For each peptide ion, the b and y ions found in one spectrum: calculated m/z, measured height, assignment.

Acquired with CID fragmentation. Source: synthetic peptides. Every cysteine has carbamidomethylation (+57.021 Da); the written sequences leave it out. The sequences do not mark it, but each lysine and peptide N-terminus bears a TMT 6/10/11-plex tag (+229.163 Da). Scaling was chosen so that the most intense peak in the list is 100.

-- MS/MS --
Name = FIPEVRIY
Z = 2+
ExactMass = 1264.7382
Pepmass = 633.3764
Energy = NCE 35
mz,norm. int.,annotation
295.165,3,y(2)
377.239,27,b(1)
451.266,3,y(3)
486.297,56,b(6)++
490.323,37,b(2)
542.839,52,b(7)++
550.335,100,y(4)
587.375,3,b(3)
716.418,80,b(4)
776.430,37,y(6)
815.486,10,b(5)
889.514,12,y(7)
971.588,4,b(6)
1084.672,2,b(7)

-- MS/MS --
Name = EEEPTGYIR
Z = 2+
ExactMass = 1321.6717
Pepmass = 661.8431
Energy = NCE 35
mz,norm. int.,annotation
288.203,2,y(2)
359.213,25,b(1)
451.266,3,y(3)
488.255,46,b(2)
508.288,6,y(4)
609.336,7,y(5)
617.298,96,b(3)
706.388,100,y(6)
714.351,3,b(4)
815.398,12,b(5)
835.431,34,y(7)
872.420,40,b(6)
964.473,27,y(8)
1035.483,49,b(7)
1148.567,28,b(8)

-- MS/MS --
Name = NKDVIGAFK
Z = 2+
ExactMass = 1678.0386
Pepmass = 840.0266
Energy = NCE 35
mz,norm. int.,annotation
344.213,4,b(1)
376.276,26,y(1)
514.829,1,b(5)++
523.344,26,y(2)
543.340,3,b(6)++
578.858,9,b(7)++
594.381,14,y(3)
651.403,61,y(4)
652.392,20,b(8)++
668.424,17,y(8)++
701.471,12,b(2)
764.487,27,y(5)
816.498,100,b(3)
863.555,83,y(6)
915.566,29,b(4)
978.582,20,y(7)
1028.651,30,b(5)
1085.672,10,b(6)
1156.709,19,b(7)
1303.777,28,b(8)
1335.840,4,y(8)

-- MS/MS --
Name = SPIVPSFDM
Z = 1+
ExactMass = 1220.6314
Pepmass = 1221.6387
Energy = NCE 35
mz,norm. int.,annotation
499.186,12,y(4)
527.339,33,b(3)
596.238,25,y(5)
626.407,100,b(4)
695.307,6,y(6)
723.460,2,b(5)
810.492,5,b(6)
905.444,19,y(8)
957.561,10,b(7)
1072.588,57,b(8)

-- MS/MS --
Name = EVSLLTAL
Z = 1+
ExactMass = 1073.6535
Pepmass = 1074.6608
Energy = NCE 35
mz,norm. int.,annotation
359.213,24,b(1)
458.281,32,b(2)
545.313,50,b(3)
658.397,87,b(4)
771.481,100,b(5)
872.529,50,b(6)
943.566,29,b(7)